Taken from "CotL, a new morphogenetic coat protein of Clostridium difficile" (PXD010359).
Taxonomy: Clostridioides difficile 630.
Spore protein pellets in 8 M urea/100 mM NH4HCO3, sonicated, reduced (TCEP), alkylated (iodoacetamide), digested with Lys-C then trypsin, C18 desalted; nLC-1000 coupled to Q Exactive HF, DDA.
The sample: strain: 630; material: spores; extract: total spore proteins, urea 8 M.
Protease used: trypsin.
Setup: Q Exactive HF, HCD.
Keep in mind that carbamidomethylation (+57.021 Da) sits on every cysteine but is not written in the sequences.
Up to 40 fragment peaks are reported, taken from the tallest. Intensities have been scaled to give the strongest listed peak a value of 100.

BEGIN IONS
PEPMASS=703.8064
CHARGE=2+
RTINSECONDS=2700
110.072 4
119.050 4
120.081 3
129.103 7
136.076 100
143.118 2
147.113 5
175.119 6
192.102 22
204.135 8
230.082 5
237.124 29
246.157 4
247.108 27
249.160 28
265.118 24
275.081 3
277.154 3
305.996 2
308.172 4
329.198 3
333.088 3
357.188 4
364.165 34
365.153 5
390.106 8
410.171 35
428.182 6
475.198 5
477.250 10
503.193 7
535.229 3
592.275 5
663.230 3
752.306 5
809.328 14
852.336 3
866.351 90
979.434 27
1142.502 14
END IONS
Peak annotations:
147.113,y1 +K
204.135,y2 +G
364.165,y3 +C
477.250,y4 +I
592.275,y5 +D
752.306,y6 +C
809.328,y7 +G
866.351,y8 +G
979.434,y9 +I
1142.502,y10 +Y
265.118,b2 +YT
428.182,b3 +Y
129.103,y1-H2O
247.108,b2-H2O
410.171,b3-H2O
237.124,a2
249.160,int(YI-CO)
275.081,int(GGC)
277.154,int(YI)
333.088,int(GCD)
390.106,int(GGCD)
136.076,Imm-Y
Best candidate: YTYIGGCDICGK (confident)
Mass error: -1.7 ppm
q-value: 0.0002
Species: Clostridioides difficile